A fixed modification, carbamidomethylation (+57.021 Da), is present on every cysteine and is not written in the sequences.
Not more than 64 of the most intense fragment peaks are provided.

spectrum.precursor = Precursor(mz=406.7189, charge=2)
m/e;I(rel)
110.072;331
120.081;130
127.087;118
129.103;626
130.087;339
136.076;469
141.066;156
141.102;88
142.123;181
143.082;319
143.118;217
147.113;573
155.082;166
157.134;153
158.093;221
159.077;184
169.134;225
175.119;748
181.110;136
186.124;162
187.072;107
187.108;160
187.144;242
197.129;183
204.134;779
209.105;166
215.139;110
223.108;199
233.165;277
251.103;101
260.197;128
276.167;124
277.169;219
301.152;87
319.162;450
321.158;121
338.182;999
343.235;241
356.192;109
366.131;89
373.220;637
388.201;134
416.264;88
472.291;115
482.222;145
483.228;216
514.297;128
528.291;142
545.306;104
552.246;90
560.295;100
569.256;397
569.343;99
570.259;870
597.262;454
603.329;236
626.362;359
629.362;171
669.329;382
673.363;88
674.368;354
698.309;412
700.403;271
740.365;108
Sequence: GEGPVPTR
Confidence in the match: 99%
Theoretical neutral mass: 811.4188 Da; Intensity explained: 16%
Annotation: 158.093: y1-NH3, 159.077: a2, 175.119: y1, 187.072: b2, 276.167: y2, 356.192: y3-NH3, 373.220: y3, 472.291: y4, 569.343: y5, 626.362: y6

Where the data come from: The analysed material came from Moorella thermoacetica ATCC 39073. Conditions of this sample: strain: ATCC 39073. Enzymatic digestion was performed using trypsin. Acquisition details: instrument Orbitrap Fusion Lumos, fragmentation HCD.